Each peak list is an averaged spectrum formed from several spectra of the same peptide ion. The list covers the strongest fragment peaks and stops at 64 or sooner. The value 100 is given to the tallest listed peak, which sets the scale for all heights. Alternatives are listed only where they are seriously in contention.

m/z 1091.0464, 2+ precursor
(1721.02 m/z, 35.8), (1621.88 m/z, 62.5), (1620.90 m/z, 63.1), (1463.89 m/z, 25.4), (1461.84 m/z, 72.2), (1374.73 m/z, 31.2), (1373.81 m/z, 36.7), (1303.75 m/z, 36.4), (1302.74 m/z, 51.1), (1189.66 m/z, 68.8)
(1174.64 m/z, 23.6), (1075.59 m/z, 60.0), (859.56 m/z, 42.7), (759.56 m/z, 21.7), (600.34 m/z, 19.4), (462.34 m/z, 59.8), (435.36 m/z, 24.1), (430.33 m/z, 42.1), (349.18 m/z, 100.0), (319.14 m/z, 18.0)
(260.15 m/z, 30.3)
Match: GAYGIVC[Carbamidomethyl]SALNSETAEQVAIK
Estimated confidence: 0.99
Alternative assignments: none close
Chemical formula: C93H153N25O33S
Explained intensity: 74%
Peak annotations:
260.15  y2
349.18  b4
430.33  y4
462.34  b5
859.56  y8
1075.59  y10
1189.66  y11
1302.74  y12
1303.75  y12 13C
1373.81  y13
1374.73  y13 13C
1620.90  y15
1621.88  y15 13C

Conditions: Species sampled: Zea mays. MS2 fragmentation method: HCD. Fragment masses are of low resolution, good to about 0.5 m/z.